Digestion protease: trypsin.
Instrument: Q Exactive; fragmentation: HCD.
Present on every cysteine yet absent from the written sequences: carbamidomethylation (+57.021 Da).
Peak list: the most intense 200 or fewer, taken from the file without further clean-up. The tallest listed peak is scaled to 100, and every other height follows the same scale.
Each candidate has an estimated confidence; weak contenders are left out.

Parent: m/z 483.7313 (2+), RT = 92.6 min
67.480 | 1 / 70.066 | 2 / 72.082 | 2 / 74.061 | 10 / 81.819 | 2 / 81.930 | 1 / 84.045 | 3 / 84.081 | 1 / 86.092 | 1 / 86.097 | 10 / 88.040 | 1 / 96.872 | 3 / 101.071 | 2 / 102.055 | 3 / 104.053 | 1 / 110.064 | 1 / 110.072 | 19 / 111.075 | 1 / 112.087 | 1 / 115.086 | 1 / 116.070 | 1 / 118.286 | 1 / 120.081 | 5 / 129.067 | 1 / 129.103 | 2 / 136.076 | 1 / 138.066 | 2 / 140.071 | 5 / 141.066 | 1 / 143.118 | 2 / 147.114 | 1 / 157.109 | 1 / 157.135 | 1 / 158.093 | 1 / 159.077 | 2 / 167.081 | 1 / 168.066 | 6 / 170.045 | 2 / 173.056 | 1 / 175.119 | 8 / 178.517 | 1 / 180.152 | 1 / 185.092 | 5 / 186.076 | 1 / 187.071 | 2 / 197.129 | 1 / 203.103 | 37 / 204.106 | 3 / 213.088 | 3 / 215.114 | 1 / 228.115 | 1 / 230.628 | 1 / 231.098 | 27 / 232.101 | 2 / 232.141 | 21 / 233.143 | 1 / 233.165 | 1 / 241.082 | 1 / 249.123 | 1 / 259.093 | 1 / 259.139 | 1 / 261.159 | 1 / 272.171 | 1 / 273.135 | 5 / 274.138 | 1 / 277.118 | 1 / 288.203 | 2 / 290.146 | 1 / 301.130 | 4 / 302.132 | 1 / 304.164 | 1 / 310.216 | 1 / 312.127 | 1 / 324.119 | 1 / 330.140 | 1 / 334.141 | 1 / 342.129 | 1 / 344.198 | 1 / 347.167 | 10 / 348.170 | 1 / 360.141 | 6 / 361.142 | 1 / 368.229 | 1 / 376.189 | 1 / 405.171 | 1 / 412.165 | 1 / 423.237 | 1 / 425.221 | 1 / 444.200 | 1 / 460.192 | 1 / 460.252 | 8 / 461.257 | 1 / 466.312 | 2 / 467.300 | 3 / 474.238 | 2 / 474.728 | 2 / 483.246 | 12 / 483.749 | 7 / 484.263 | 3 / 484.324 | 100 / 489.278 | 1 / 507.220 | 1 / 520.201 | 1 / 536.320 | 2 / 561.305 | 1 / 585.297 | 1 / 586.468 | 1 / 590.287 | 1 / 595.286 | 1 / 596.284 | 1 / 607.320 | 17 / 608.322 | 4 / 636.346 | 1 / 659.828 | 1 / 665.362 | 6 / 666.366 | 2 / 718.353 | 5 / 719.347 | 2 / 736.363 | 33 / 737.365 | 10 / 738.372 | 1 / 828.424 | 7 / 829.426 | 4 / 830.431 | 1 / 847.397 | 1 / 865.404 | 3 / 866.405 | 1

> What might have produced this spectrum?
TEEFLN[+0.9840]GR [firm, 99%]

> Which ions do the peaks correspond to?
175.119 y1 +R
232.141 y2 +G
347.167 y3 +N[+0.9840]
460.252 y4 +L
230.628 y4++
607.320 y5 +F
304.164 y5++
736.363 y6 +E
865.404 y7 +E
231.098 b2 +TE
360.141 b3 +E
157.109 y1-H2O
158.093 y1-NH3
215.114 y2-NH3
330.140 y3-NH3
718.353 y6-H2O
847.397 y7-H2O
213.088 b2-H2O
342.129 b3-H2O
74.061 a1
203.103 a2
474.728 p-H2O++
173.056 int(N[+0.9840]G)
233.165 int(FL-CO)
241.082 int(EE-H2O)
249.123 int(EF-CO)
259.093 int(EE)
261.159 int(FL)
277.118 int(EF)
376.189 int(FLN[+0.9840])
84.045 E-H2O immonium
86.097 L/I immonium
102.055 E immonium
112.087 R-NH3 immonium
120.081 F immonium
204.106 a2 13C
232.101 b2 13C
233.143 y2 13C
348.170 y3 13C
361.142 b3 13C
461.257 y4 13C
608.322 y5 13C
737.365 y6 13C
738.372 y6 13C2
866.405 y7 13C